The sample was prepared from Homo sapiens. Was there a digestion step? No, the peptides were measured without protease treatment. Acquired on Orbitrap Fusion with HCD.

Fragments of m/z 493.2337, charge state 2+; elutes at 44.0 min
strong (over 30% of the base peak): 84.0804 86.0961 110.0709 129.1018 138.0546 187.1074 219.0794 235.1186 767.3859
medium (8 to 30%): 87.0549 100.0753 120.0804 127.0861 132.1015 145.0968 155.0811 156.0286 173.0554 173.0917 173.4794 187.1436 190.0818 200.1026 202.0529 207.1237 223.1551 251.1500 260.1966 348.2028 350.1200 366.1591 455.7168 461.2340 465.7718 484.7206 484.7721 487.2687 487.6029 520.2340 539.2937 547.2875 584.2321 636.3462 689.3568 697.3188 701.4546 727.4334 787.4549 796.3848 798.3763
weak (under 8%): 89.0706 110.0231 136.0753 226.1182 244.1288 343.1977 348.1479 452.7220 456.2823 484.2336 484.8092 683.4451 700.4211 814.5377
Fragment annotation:
190.08: y2
539.29: y5
636.35: y6
767.39: y7
219.08: b2
350.12: b3
584.23: b5
697.32: b6
796.38: b7
455.72: b8²⁺
173.06: y2-NH3
155.08: b2-CH4SO
520.23: b5-CH4SO
461.23: parent-CH4SO²⁺
484.72: parent-NH3²⁺
348.20: internal-PHL
366.16: internal-MPH
86.10: imm. L/I
87.05: imm. N
110.07: imm. H
Leading candidate: AM(+15.99)MPHLVNG
Conf.: 99%
Monoisotopic mass: 984.4521 Da
Backbone bonds with an ion: 7 of 8
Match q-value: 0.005
Taxon: Homo sapiens
Observed mass: 984.453 Da
Order not fixed by the main ion series: A1-M2